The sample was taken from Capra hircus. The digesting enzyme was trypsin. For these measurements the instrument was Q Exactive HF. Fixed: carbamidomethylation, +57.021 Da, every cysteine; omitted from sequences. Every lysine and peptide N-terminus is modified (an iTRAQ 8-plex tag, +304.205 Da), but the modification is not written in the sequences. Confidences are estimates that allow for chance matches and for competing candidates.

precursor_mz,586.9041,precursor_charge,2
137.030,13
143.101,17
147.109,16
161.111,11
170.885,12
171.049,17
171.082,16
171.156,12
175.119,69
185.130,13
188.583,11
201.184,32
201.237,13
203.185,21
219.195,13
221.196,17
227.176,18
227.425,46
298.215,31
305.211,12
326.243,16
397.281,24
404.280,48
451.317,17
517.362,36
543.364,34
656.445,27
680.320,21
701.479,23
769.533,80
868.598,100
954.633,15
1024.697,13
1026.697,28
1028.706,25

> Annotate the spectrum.
175.12 is y1 | 543.36 is y5 | 656.45 is y6 | 769.53 is y7 | 404.28 is b1 | 517.36 is b2 | 701.48 is b4 | 298.22 is int LIA | 305.21 is tag ion

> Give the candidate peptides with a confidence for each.
VLIALLAR
Match confidence: 95%